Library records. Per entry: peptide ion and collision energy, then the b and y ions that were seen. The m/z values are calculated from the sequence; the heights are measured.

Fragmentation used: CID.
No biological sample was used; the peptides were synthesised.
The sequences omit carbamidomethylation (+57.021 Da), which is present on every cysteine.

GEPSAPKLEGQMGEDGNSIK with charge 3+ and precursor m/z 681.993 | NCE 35
x:231.140; height:1; assignment:y4^2
x:259.650; height:1; assignment:y5^2
x:260.197; height:1; assignment:y2
x:284.124; height:2; assignment:b3
x:334.174; height:1; assignment:b7^2
x:347.229; height:3; assignment:y3
x:371.156; height:2; assignment:b4
x:390.716; height:1; assignment:b8^2
x:410.196; height:1; assignment:y8^2
x:442.193; height:8; assignment:b5
x:455.237; height:3; assignment:b9^2
x:461.272; height:1; assignment:y4
x:475.716; height:5; assignment:y9^2
x:483.748; height:5; assignment:b10^2
x:518.293; height:4; assignment:y5
x:539.745; height:2; assignment:y10^2
x:547.777; height:8; assignment:b11^2
x:568.256; height:6; assignment:y11^2
x:613.298; height:29; assignment:b12^2
x:633.320; height:11; assignment:y6
x:641.808; height:8; assignment:b13^2
x:667.341; height:3; assignment:b7
x:689.319; height:1; assignment:y13^2
x:706.330; height:4; assignment:b14^2
x:753.367; height:1; assignment:y14^2
x:762.363; height:5; assignment:y7
x:780.425; height:1; assignment:b8
x:801.893; height:39; assignment:y15^2
x:819.384; height:21; assignment:y8
x:837.412; height:8; assignment:y16^2
x:849.375; height:4; assignment:b17^2
x:880.928; height:9; assignment:y17^2
x:892.891; height:5; assignment:b18^2
x:909.468; height:10; assignment:b9
x:929.454; height:100; assignment:y18^2
x:949.433; height:8; assignment:b19^2
x:950.425; height:8; assignment:y9
x:966.489; height:3; assignment:b10
x:1078.483; height:1; assignment:y10
x:1094.548; height:2; assignment:b11
x:1135.505; height:1; assignment:y11
x:1225.588; height:1; assignment:b12
x:1264.547; height:1; assignment:y12
x:1377.631; height:1; assignment:y13

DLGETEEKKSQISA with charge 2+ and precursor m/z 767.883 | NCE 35
x:229.118; height:4; assignment:b2
x:286.140; height:5; assignment:b3
x:290.171; height:2; assignment:y3
x:381.229; height:1; assignment:y7^2
x:415.182; height:6; assignment:b4
x:418.230; height:1; assignment:y4
x:505.262; height:2; assignment:y5
x:510.272; height:3; assignment:y9^2
x:516.230; height:6; assignment:b5
x:559.272; height:3; assignment:b10^2
x:560.796; height:18; assignment:y10^2
x:623.302; height:7; assignment:b11^2
x:625.317; height:6; assignment:y11^2
x:633.357; height:18; assignment:y6
x:645.273; height:9; assignment:b6
x:653.828; height:46; assignment:y12^2
x:679.844; height:19; assignment:b12^2
x:710.370; height:100; assignment:y13^2
x:723.360; height:19; assignment:b13^2
x:761.452; height:6; assignment:y7
x:774.315; height:5; assignment:b7
x:890.494; height:17; assignment:y8
x:902.410; height:4; assignment:b8
x:1019.537; height:12; assignment:y9
x:1030.505; height:13; assignment:b9
x:1117.537; height:5; assignment:b10
x:1120.584; height:20; assignment:y10
x:1245.596; height:5; assignment:b11
x:1249.627; height:1; assignment:y11
x:1306.649; height:4; assignment:y12
x:1358.680; height:1; assignment:b12

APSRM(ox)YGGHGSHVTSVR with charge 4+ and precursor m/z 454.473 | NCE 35
x:169.097; height:3; assignment:b2
x:175.119; height:4; assignment:y1
x:181.113; height:1; assignment:y3^2
x:206.619; height:1; assignment:b4^2
x:231.637; height:1; assignment:y4^2
x:233.470; height:1; assignment:y6^3
x:256.129; height:1; assignment:b3
x:262.480; height:1; assignment:y7^3
x:274.187; height:2; assignment:y2
x:280.136; height:2; assignment:b5^2
x:281.171; height:11; assignment:y5^2
x:281.487; height:11; assignment:y8^3
x:325.148; height:1; assignment:b9^3
x:327.174; height:8; assignment:y9^3
x:344.156; height:1; assignment:b10^3
x:346.181; height:3; assignment:y10^3
x:349.701; height:5; assignment:y6^2
x:361.219; height:26; assignment:y3
x:365.188; height:3; assignment:y11^3
x:373.166; height:2; assignment:b11^3
x:390.179; height:7; assignment:b7^2
x:393.217; height:2; assignment:y7^2
x:418.690; height:28; assignment:b8^2
x:418.853; height:28; assignment:b12^3
x:419.543; height:7; assignment:y12^3
x:421.728; height:10; assignment:y8^2
x:462.267; height:59; assignment:y4
x:485.558; height:14; assignment:b14^3
x:487.219; height:3; assignment:b9^2
x:490.257; height:9; assignment:y9^2
x:514.569; height:3; assignment:b15^3
x:515.730; height:2; assignment:b10^2
x:518.768; height:11; assignment:y10^2
x:520.588; height:3; assignment:y14^3
x:547.279; height:13; assignment:y11^2
x:547.591; height:13; assignment:b16^3
x:559.246; height:5; assignment:b11^2
x:559.266; height:5; assignment:b5
x:561.336; height:20; assignment:y5
x:581.950; height:84; assignment:y16^3
x:627.775; height:100; assignment:b12^2
x:628.810; height:31; assignment:y12^2
x:677.309; height:1; assignment:b13^2
x:698.394; height:1; assignment:y6
x:702.328; height:1; assignment:y13^2
x:722.329; height:1; assignment:b6
x:771.349; height:1; assignment:b15^2
x:779.350; height:1; assignment:b7
x:780.378; height:1; assignment:y14^2
x:785.426; height:1; assignment:y7
x:836.372; height:2; assignment:b8
x:842.448; height:1; assignment:y8
x:973.431; height:1; assignment:b9
x:1030.452; height:1; assignment:b10
x:1117.484; height:1; assignment:b11

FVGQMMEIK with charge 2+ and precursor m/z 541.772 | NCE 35
x:247.144; height:18; assignment:b2
x:260.197; height:4; assignment:y2
x:304.166; height:1; assignment:b3
x:326.164; height:1; assignment:y5^2
x:389.239; height:3; assignment:y3
x:390.193; height:1; assignment:y6^2
x:418.704; height:1; assignment:y7^2
x:432.224; height:7; assignment:b4
x:468.238; height:2; assignment:y8^2
x:520.280; height:5; assignment:y4
x:563.265; height:5; assignment:b5
x:651.320; height:9; assignment:y5
x:694.305; height:3; assignment:b6
x:779.379; height:3; assignment:y6
x:823.348; height:4; assignment:b7
x:836.400; height:100; assignment:y7
x:935.469; height:3; assignment:y8
x:936.432; height:5; assignment:b8

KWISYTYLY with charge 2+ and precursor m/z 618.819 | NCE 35
x:182.081; height:18; assignment:y1
x:258.152; height:1; assignment:b4^2
x:295.165; height:26; assignment:y2
x:315.182; height:1; assignment:b2
x:390.208; height:1; assignment:b6^2
x:428.266; height:21; assignment:b3
x:458.229; height:11; assignment:y3
x:471.740; height:14; assignment:b7^2
x:515.298; height:8; assignment:b4
x:528.282; height:59; assignment:b8^2
x:559.276; height:20; assignment:y4
x:678.361; height:30; assignment:b5
x:722.340; height:4; assignment:y5
x:779.409; height:16; assignment:b6
x:809.372; height:14; assignment:y6
x:922.456; height:2; assignment:y7
x:942.472; height:59; assignment:b7
x:1055.556; height:100; assignment:b8
x:1108.535; height:1; assignment:y8

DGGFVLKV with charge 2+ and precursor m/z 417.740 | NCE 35
x:118.086; height:1; assignment:y1
x:173.056; height:7; assignment:b2
x:230.077; height:6; assignment:b3
x:246.181; height:41; assignment:y2
x:303.205; height:3; assignment:y5^2
x:359.200; height:100; assignment:b7^2
x:359.265; height:100; assignment:y3
x:360.226; height:9; assignment:y7^2
x:377.146; height:18; assignment:b4
x:458.334; height:55; assignment:y4
x:476.214; height:27; assignment:b5
x:589.298; height:54; assignment:b6
x:605.402; height:12; assignment:y5
x:662.424; height:13; assignment:y6
x:717.393; height:55; assignment:b7
x:719.445; height:4; assignment:y7

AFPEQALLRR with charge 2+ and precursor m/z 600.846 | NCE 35
x:175.119; height:5; assignment:y1
x:219.113; height:2; assignment:b2
x:316.166; height:1; assignment:b3
x:331.220; height:1; assignment:y2
x:378.746; height:34; assignment:y6^2
x:443.267; height:1; assignment:y7^2
x:444.304; height:2; assignment:y3
x:445.208; height:1; assignment:b4
x:491.793; height:100; assignment:y8^2
x:557.388; height:5; assignment:y4
x:565.327; height:10; assignment:y9^2
x:573.267; height:2; assignment:b5
x:628.425; height:4; assignment:y5
x:644.304; height:1; assignment:b6
x:756.484; height:3; assignment:y6
x:757.388; height:3; assignment:b7
x:870.472; height:1; assignment:b8
x:885.526; height:2; assignment:y7
x:982.579; height:7; assignment:y8
x:1026.573; height:30; assignment:b9
x:1129.648; height:1; assignment:y9

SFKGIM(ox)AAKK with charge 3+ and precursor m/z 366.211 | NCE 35
x:138.108; height:1; assignment:y2^2
x:147.113; height:7; assignment:y1
x:173.626; height:1; assignment:y3^2
x:182.105; height:1; assignment:b3^2
x:209.145; height:3; assignment:y4^2
x:235.108; height:18; assignment:b2
x:267.158; height:1; assignment:b5^2
x:275.208; height:3; assignment:y2
x:282.662; height:19; assignment:y5^2
x:339.204; height:32; assignment:y6^2
x:340.675; height:19; assignment:b6^2
x:346.245; height:12; assignment:y3
x:363.203; height:1; assignment:b3
x:367.715; height:1; assignment:y7^2
x:376.194; height:2; assignment:b7^2
x:411.713; height:1; assignment:b8^2
x:417.282; height:55; assignment:y4
x:420.224; height:2; assignment:b4
x:431.763; height:100; assignment:y8^2
x:475.760; height:3; assignment:b9^2
x:505.297; height:27; assignment:y9^2
x:533.308; height:18; assignment:b5
x:564.317; height:6; assignment:y5
x:677.401; height:1; assignment:y6
x:680.344; height:2; assignment:b6
x:734.423; height:6; assignment:y7
x:751.381; height:1; assignment:b7
x:822.418; height:2; assignment:b8

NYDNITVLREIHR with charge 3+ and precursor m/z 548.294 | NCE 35
x:175.119; height:1; assignment:y1
x:213.135; height:1; assignment:y3^2
x:278.114; height:13; assignment:b2
x:312.178; height:1; assignment:y2
x:355.706; height:2; assignment:y5^2
x:393.140; height:3; assignment:b3
x:412.248; height:4; assignment:y6^2
x:425.262; height:6; assignment:y3
x:461.783; height:6; assignment:y7^2
x:507.183; height:3; assignment:b4
x:512.307; height:18; assignment:y8^2
x:554.305; height:1; assignment:y4
x:568.849; height:5; assignment:y9^2
x:620.267; height:3; assignment:b5
x:625.870; height:22; assignment:y10^2
x:666.351; height:1; assignment:b11^2
x:683.383; height:100; assignment:y11^2
x:710.406; height:2; assignment:y5
x:721.315; height:3; assignment:b6
x:764.915; height:15; assignment:y12^2
x:820.384; height:1; assignment:b7
x:823.490; height:1; assignment:y6
x:922.558; height:1; assignment:y7
x:1218.611; height:1; assignment:b10
x:1365.760; height:1; assignment:y11

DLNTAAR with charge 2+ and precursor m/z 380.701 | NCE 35
x:175.119; height:14; assignment:y1
x:229.118; height:43; assignment:b2
x:246.156; height:12; assignment:y2
x:266.646; height:7; assignment:y5^2
x:317.193; height:17; assignment:y3
x:323.188; height:5; assignment:y6^2
x:343.161; height:11; assignment:b3
x:418.241; height:21; assignment:y4
x:444.209; height:10; assignment:b4
x:515.246; height:11; assignment:b5
x:532.284; height:100; assignment:y5
x:586.283; height:5; assignment:b6
x:645.368; height:1; assignment:y6

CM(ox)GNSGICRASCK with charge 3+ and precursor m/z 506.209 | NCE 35
x:147.113; height:1; assignment:y1
x:154.075; height:1; assignment:y2^2
x:233.110; height:1; assignment:y4^2
x:307.143; height:1; assignment:y2
x:308.073; height:5; assignment:b2
x:311.160; height:1; assignment:y5^2
x:365.095; height:1; assignment:b3
x:391.176; height:5; assignment:y6^2
x:394.175; height:1; assignment:y3
x:447.718; height:2; assignment:y7^2
x:465.213; height:2; assignment:y4
x:476.229; height:11; assignment:y8^2
x:479.138; height:40; assignment:b4
x:519.745; height:12; assignment:y9^2
x:526.707; height:1; assignment:b9^2
x:562.226; height:1; assignment:b10^2
x:566.170; height:1; assignment:b5
x:576.766; height:4; assignment:y10^2
x:605.277; height:100; assignment:y11^2
x:605.742; height:100; assignment:b11^2
x:621.314; height:1; assignment:y5
x:623.191; height:1; assignment:b6
x:678.794; height:8; assignment:y12^2
x:685.757; height:3; assignment:b12^2
x:736.275; height:1; assignment:b7
x:781.344; height:2; assignment:y6
x:894.428; height:1; assignment:y7
x:896.306; height:1; assignment:b8
x:951.450; height:1; assignment:y8
x:1038.482; height:1; assignment:y9
x:1052.407; height:1; assignment:b9
x:1123.444; height:1; assignment:b10
x:1210.476; height:1; assignment:b11

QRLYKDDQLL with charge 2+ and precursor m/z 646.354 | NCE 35
x:245.186; height:8; assignment:y2
x:285.167; height:18; assignment:b2
x:345.208; height:2; assignment:b5^2
x:366.200; height:1; assignment:y6^2
x:373.245; height:11; assignment:y3
x:398.251; height:14; assignment:b3
x:402.722; height:4; assignment:b6^2
x:460.235; height:29; assignment:b7^2
x:488.271; height:7; assignment:y4
x:504.274; height:1; assignment:y8^2
x:524.265; height:22; assignment:b8^2
x:561.314; height:100; assignment:b4
x:580.807; height:87; assignment:b9^2
x:582.325; height:11; assignment:y9^2
x:603.298; height:3; assignment:y5
x:689.409; height:45; assignment:b5
x:731.393; height:17; assignment:y6
x:804.436; height:49; assignment:b6
x:894.457; height:7; assignment:y7
x:919.463; height:60; assignment:b7
x:1007.541; height:11; assignment:y8
x:1047.522; height:10; assignment:b8
x:1160.606; height:1; assignment:b9
x:1163.642; height:1; assignment:y9

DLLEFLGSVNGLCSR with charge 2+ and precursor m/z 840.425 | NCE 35
x:262.151; height:4; assignment:y2
x:342.202; height:3; assignment:b3
x:403.203; height:1; assignment:y7^2
x:422.182; height:34; assignment:y3
x:446.719; height:1; assignment:y8^2
x:471.245; height:8; assignment:b4
x:475.230; height:1; assignment:y9^2
x:531.772; height:1; assignment:y10^2
x:535.266; height:7; assignment:y4
x:592.287; height:31; assignment:y5
x:605.306; height:1; assignment:y11^2
x:618.313; height:16; assignment:b5
x:669.827; height:4; assignment:y12^2
x:706.330; height:85; assignment:y6
x:726.369; height:10; assignment:y13^2
x:731.397; height:52; assignment:b6
x:782.911; height:1; assignment:y14^2
x:788.419; height:28; assignment:b7
x:805.398; height:22; assignment:y7
x:875.451; height:18; assignment:b8
x:892.431; height:33; assignment:y8
x:949.452; height:100; assignment:y9
x:974.519; height:16; assignment:b9
x:1062.536; height:28; assignment:y10
x:1088.562; height:14; assignment:b10
x:1145.584; height:6; assignment:b11
x:1209.604; height:20; assignment:y11
x:1258.668; height:21; assignment:b12
x:1338.647; height:6; assignment:y12
x:1418.698; height:7; assignment:b13
x:1451.731; height:1; assignment:y13
x:1505.730; height:2; assignment:b14

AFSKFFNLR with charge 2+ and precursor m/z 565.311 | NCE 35
x:175.119; height:2; assignment:y1
x:219.113; height:5; assignment:b2
x:275.161; height:1; assignment:y4^2
x:288.203; height:4; assignment:y2
x:291.158; height:1; assignment:b5^2
x:306.145; height:4; assignment:b3
x:348.695; height:1; assignment:y5^2
x:402.246; height:7; assignment:y3
x:412.742; height:13; assignment:y6^2
x:421.713; height:1; assignment:b7^2
x:434.240; height:3; assignment:b4
x:456.259; height:54; assignment:y7^2
x:478.255; height:1; assignment:b8^2
x:529.793; height:17; assignment:y8^2
x:549.314; height:35; assignment:y4
x:581.308; height:8; assignment:b5
x:696.383; height:100; assignment:y5
x:728.377; height:2; assignment:b6
x:824.478; height:12; assignment:y6
x:842.420; height:1; assignment:b7
x:911.510; height:26; assignment:y7
x:955.504; height:2; assignment:b8
x:1058.578; height:1; assignment:y8